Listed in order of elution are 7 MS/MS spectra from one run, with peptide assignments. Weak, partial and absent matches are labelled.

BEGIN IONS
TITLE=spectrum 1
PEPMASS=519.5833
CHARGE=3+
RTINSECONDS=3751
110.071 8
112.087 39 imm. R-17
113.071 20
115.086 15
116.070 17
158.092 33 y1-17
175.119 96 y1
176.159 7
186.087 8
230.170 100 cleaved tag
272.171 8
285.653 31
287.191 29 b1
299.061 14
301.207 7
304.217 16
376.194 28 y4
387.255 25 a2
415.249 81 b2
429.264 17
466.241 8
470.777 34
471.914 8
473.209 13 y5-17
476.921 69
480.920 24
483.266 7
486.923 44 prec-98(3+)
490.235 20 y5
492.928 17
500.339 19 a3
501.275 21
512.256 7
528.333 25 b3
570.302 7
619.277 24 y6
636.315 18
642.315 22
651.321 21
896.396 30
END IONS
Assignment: [+229.1629]-GQLSS[+79.9663]RENGGSR
Reliability: 50%
Alternatives: [+229.1629]-GQLS[+79.9663]SRENGGSR [45%]
Too few site-determining ions to place the modification firmly.
Protein: Tetratricopeptide repeat protein 29 (p44, A9ZPM1)
Location: 14-25

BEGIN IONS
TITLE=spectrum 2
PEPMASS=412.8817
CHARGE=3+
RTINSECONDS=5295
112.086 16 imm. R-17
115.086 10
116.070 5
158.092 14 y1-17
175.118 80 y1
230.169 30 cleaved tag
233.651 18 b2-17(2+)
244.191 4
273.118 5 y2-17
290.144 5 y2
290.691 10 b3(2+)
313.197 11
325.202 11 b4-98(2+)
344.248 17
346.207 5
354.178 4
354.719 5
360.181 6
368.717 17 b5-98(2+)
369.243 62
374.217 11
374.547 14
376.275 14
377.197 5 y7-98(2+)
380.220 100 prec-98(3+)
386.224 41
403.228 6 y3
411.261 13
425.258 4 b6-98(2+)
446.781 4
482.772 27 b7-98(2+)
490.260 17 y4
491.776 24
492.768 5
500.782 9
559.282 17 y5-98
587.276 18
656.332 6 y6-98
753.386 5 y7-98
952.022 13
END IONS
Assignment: [+229.1629]-RPPS[+79.9663]SLDR
Reliability: 98%
Alternatives: n/a
Modified residues: a TMT 6/10/11-plex tag on the N-terminus and phosphorylation on S4
Protein: EF-hand domain-containing protein (CHLRE_01g044250v5, A0A2K3E7M1)
Location: 898-905

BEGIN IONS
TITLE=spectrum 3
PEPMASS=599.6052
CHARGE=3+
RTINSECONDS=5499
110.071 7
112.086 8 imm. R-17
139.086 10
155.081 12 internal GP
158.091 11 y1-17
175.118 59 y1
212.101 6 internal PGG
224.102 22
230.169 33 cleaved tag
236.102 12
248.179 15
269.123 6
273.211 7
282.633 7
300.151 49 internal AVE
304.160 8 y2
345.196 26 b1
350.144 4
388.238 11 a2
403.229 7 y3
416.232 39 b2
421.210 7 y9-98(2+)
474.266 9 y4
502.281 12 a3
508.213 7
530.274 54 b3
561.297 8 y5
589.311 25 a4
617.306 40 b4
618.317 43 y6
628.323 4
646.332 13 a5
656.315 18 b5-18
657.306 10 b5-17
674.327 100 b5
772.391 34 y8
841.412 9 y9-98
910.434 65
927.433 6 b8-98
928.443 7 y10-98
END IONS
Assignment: [+229.1629]-DANSGPSS[+79.9663]PGGSAVER
Reliability: 95%
Alternatives: n/a
Modified residues: a TMT 6/10/11-plex tag on the N-terminus and phosphorylation on S8
Protein: Uncharacterized protein (CHLRE_06g291850v5, A0A2K3DQB9)
Location: 158-173

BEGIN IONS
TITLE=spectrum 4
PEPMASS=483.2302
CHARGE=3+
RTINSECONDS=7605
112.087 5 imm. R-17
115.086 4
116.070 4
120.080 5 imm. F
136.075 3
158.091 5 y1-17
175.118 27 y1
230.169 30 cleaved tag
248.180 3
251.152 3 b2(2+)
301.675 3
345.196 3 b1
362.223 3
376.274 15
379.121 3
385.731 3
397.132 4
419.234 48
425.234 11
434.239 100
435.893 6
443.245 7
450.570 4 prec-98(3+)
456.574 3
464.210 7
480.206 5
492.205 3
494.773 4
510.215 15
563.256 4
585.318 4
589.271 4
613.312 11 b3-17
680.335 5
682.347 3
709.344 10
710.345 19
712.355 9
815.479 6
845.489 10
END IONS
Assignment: [+229.1629]-DRELTS[+79.9663]FDR
Reliability: 45%
Alternatives: [+229.1629]-DRELT[+79.9663]SFDR [40%]
Too few site-determining ions to place the modification firmly.
Protein: Flagellar associated protein (CHLRE_16g654150v5, A0A2K3CT22)
Location: 162-170

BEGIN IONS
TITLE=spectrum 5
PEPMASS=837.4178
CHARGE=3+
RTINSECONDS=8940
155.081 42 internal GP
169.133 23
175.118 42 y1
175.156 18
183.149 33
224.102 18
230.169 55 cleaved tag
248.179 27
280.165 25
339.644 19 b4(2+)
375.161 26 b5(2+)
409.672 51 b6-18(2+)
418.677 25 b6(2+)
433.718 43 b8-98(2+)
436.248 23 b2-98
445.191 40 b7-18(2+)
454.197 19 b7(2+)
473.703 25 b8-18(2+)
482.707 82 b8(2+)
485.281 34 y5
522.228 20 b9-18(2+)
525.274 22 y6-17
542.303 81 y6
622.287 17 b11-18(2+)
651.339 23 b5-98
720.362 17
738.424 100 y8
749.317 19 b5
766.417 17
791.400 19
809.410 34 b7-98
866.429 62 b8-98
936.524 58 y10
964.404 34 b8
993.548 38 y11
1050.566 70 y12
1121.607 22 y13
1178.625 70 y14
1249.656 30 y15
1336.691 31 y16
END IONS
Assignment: [+229.1629]-S[+79.9663]HSGASAGPLSAGAGGPTPVGPGVGR
Reliability: 60%
Alternatives: [+229.1629]-SHS[+79.9663]GASAGPLSAGAGGPTPVGPGVGR [40%]
Too few site-determining ions to place the modification firmly.
Protein: UBX domain-containing protein (CHLRE_06g293900v5, A0A2K3DQG3)
Location: 225-250

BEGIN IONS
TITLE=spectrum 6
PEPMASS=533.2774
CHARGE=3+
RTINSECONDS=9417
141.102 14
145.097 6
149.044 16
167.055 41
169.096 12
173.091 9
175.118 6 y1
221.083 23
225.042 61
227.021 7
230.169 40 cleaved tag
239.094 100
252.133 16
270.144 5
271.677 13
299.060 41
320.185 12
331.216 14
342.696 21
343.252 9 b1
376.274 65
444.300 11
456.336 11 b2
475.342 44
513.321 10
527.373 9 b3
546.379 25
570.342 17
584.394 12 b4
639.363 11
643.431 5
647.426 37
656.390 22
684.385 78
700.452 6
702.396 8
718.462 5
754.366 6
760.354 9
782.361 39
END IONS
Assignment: [+229.1629]-LLAGS[+79.9663]PSSSSVAGR
Reliability: 45%
Alternatives: [+229.1629]-LLAGSPSSS[+79.9663]SVAGR [10%]; [+229.1629]-LLAGSPSS[+79.9663]SSVAGR [10%]; [+229.1629]-LLAGSPSSSS[+79.9663]VAGR [10%]; none of these [25%]
Too few site-determining ions to place the modification firmly.

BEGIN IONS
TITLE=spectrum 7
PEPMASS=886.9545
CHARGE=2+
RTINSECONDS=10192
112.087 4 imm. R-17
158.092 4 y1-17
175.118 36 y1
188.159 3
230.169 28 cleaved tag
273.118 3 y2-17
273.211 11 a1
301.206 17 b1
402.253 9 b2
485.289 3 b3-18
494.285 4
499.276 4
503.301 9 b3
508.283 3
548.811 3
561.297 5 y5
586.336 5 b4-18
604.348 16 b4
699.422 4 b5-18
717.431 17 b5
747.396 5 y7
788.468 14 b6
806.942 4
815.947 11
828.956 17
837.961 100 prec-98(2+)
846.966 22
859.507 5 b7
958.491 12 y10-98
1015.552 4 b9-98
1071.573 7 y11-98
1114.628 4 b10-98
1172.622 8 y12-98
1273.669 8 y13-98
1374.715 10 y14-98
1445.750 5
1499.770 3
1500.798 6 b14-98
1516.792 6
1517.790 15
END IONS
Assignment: [+229.1629]-ATTTLAAS[+79.9663]SVGTLDR
Reliability: 95%
Alternatives: n/a
Modified residues: a TMT 6/10/11-plex tag on the N-terminus and phosphorylation on S8
Protein: Cilia- and flagella-associated protein 100 (FAP100, A8I4E9)
Location: 94-108

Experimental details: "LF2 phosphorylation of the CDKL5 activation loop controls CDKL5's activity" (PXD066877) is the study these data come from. The sample originates from Chlamydomonas reinhardtii. Conditions of this sample: method: TMT 6-plex, Q Exactive Plus. Proteins were subjected to digestion with trypsin. Fragmentation type: HCD.